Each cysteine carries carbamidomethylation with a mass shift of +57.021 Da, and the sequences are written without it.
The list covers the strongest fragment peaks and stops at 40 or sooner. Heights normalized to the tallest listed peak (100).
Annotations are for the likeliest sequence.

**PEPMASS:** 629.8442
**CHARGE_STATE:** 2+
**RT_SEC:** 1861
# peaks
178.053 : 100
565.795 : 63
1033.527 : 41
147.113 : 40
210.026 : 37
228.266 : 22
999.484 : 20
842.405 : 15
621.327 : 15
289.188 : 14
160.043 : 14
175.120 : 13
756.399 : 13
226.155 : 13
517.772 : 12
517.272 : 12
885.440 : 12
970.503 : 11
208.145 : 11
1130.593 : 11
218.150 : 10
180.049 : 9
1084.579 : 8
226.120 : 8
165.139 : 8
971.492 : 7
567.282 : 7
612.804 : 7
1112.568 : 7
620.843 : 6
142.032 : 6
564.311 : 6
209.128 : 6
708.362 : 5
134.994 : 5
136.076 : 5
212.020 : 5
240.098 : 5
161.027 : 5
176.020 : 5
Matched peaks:
y(1): 147.113
y(2): 218.150
y(3): 289.188
y(5): 567.282
y(9): 1033.527
y(9) 2+: 517.272
y(10): 1130.593
y(10) 2+: 565.795
b(2): 226.155
b(8): 970.503
b(10): 1112.568
b(2)-H2O: 208.145
b(2)-NH3: 209.128
a(10): 1084.579
parent-H2O 2+: 620.843
parent-NH3 2+: 621.327
internal-PQ: 226.120
internal-PPQQI: 564.311
imm(Y): 136.076
y(9) 2+ isotope: 517.772
Ranked matches:
#1 KPPQQIYDAAK, 99%
Modified residues: none
Chemical formula: C57H91N15O17
Error: +1.7 ppm
Bonds covered: 6 of 10

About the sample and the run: The sample was taken from Temnothorax nylanderi. Enzymatic digestion was performed using trypsin. Acquisition: HCD on Q Exactive HF.